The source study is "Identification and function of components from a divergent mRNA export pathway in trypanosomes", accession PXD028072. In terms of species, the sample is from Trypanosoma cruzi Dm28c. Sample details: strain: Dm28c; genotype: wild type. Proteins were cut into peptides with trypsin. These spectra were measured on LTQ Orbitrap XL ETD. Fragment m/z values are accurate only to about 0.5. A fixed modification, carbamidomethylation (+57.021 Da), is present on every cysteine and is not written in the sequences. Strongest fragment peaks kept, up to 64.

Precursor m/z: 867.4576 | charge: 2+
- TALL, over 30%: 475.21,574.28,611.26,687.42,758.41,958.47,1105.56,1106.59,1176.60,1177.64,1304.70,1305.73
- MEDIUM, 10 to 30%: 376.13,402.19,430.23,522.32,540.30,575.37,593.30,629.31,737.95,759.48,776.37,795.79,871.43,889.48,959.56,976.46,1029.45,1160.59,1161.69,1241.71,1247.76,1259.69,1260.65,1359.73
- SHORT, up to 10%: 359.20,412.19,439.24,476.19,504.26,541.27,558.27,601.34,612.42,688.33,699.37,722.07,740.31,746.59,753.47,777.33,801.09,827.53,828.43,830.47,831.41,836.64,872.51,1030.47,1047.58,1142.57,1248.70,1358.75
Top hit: DGSGIGAAFISALVVNDK
Estimated confidence: 99%
Chemical formula: C76H124N20O26
Precursor mass error: +0.6 ppm
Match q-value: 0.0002
Organism: Trypanosoma cruzi
Peaks accounted for: 359.20: y(3)-17 | 376.13: y(3) | 402.19: a(5) | 412.19: b(5)-18 | 430.23: b(5) | 475.21: y(4) | 476.19: y(4)+i | 540.30: b(7)-18 | 541.27: b(7)-18+i | 558.27: b(7) | 574.28: y(5) | 575.37: y(5)+i | 601.34: a(8) | 611.26: b(8)-18 | 612.42: b(8)-18+i | 629.31: b(8) | 687.42: y(6) | 688.33: y(6)+i | 737.95: y(15)^2 | 740.31: y(7)-18 | 758.41: y(7) | 759.48: y(7)+i | 776.37: b(9) | 777.33: b(9)+i | 801.09: y(17)-18^2 | 827.53: y(8)-18 | 828.43: y(8)-17 | 871.43: b(10)-18 | 872.51: b(10)-18+i | 889.48: b(10) | 958.47: y(9) | 959.56: y(9)+i | 976.46: b(11) | 1029.45: b(12)-18 | 1047.58: b(12) | 1105.56: y(10) | 1106.59: y(10)+i | 1142.57: b(13)-18 | 1160.59: b(13) | 1161.69: b(13)+i | 1176.60: y(11) | 1177.64: y(11)+i | 1241.71: b(14)-18 | 1247.76: y(12) | 1248.70: y(12)+i | 1259.69: b(14) | 1260.65: b(14)+i | 1304.70: y(13) | 1305.73: y(13)+i | 1358.75: b(15)